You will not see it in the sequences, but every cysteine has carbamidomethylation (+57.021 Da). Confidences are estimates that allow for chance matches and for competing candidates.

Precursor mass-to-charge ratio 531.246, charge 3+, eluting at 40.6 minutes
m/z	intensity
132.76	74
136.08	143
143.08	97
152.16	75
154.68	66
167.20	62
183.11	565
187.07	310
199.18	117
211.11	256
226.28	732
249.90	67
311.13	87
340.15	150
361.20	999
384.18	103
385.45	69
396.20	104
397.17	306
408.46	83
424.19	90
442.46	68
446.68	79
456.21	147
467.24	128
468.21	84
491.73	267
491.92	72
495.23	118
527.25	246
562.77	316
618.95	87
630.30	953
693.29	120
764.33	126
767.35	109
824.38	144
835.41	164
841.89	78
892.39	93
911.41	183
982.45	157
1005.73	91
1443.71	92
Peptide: (pyro)-EVEGAAAASGHPGDWR
Conf.: 75%
Runners-up: n/a
Neutral mass: 1590.716 Da
Labelled peaks:
361.20	y2
630.30	y5
767.35	y6
384.18	y6²⁺
824.38	y7
911.41	y8
456.21	y8²⁺
982.45	y9
491.73	y9²⁺
527.25	y10²⁺
562.77	y11²⁺
211.11	b2
340.15	b3
397.17	b4
468.21	b5
183.11	a2
143.08	int(AA)
187.07	int(EG)

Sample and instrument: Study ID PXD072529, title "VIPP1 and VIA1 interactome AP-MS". Organisms in this study: Synechocystis sp. PCC 6803 and Chlamydomonas reinhardtii. The sample: extract: co-immunoprecipitation eluate, in-gel trypsin digest. Digestion of the proteins employed trypsin. Dissociation method: HCD.